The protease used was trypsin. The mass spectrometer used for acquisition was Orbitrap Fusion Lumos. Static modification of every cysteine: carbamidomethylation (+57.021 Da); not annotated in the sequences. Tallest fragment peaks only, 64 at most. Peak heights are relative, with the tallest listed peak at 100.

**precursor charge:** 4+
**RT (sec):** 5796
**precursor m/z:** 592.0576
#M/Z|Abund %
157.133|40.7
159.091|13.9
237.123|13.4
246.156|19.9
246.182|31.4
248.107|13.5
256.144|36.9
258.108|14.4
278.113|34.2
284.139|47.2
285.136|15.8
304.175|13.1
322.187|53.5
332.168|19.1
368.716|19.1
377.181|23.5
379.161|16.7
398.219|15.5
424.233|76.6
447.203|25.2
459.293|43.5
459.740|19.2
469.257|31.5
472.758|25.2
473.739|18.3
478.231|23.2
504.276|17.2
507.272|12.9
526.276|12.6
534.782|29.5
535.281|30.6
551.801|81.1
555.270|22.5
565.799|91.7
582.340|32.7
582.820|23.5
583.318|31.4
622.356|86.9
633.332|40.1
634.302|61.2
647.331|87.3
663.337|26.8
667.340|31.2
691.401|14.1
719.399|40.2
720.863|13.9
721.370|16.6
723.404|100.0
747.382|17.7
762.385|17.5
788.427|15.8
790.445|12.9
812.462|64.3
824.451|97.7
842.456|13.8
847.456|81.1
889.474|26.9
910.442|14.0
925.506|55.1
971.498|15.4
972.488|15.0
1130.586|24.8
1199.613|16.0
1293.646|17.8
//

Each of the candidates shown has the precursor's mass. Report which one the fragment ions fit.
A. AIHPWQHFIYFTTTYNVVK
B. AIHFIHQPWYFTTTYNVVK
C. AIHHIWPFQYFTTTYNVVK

AIHFIHQPWYFTTTYNVVK, listed as B. Matched b and y ions: 12 for A, 18 for B and 12 for C.

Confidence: secure
Identified fragments: 157.133 -> a2, 159.091 -> immonium W, 246.182 -> y2, 256.144 -> PW-CO internal, 278.113 -> YN internal, 284.139 -> PW internal, 285.136 -> HF internal, 304.175 -> b3-H2O, 322.187 -> b3, 377.181 -> YNV internal, 379.161 -> TYN internal, 398.219 -> IHF internal, 424.233 -> b7 2+, 447.203 -> PWY internal, 459.293 -> y4, 469.257 -> b4, 472.758 -> b8 2+, 478.231 -> TYNV internal, 526.276 -> FIHQ internal, 535.281 -> HFIH internal, 565.799 -> b9 2+, 582.340 -> b5, 622.356 -> y5, 647.331 -> b10 2+, 691.401 -> a6, 719.399 -> b6, 720.863 -> b11 2+, 721.370 -> b11 2+ iso1, 723.404 -> y6, 762.385 -> b12-H2O 2+, 824.451 -> y7, 847.456 -> b7, 925.506 -> y8, 1130.586 -> b9, 1293.646 -> b10